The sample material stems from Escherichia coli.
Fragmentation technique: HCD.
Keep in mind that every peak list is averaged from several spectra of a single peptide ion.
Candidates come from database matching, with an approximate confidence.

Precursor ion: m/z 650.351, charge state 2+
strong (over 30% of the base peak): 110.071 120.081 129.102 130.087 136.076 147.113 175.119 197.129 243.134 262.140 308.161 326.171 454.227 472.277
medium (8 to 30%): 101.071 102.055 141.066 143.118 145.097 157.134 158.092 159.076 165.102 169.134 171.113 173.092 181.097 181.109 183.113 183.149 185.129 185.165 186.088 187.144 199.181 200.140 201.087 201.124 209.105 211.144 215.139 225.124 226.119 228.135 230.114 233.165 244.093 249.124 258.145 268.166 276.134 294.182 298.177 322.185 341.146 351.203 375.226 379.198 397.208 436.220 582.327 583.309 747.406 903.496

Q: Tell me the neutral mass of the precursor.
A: In daltons, 1298.687, from (m/z − 1.00728) × 2.

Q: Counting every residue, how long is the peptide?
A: A total of 12 residues.

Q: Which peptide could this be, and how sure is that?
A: Q[Gln->pyro-Glu]LTAGVFQPLDK
Chance of being right: 0.99
Other candidates: nothing close

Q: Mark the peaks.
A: 101.07 [immonium Q] | 120.08 [immonium F] | 129.10 [y1-H2O] | 130.09 [y1-NH3] | 145.10 [int TA-CO] | 147.11 [y1] | 173.09 [int TA] | 183.15 [int PL-CO] | 187.14 [int LT-CO] | 197.13 [a2] | 211.14 [int PL] | 215.14 [int LT] | 225.12 [b2] | 226.12 [int QP] | 228.14 [int AGV] | 230.11 [int TAG] | 262.14 [y2] | 276.13 [int FQ] | 298.18 [a3] | 308.16 [b3-H2O] | 326.17 [b3] | 375.23 [y3] | 379.20 [b4-H2O] | 397.21 [b4] | 436.22 [b5-H2O] | 454.23 [b5] | 472.28 [y4] | 582.33 [y5-H2O] | 583.31 [y5-NH3] | 747.41 [y6] | 903.50 [y8]

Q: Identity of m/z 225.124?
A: Peak m/z 225.124 -> b2: the first 2 residues (QL), charge 1+.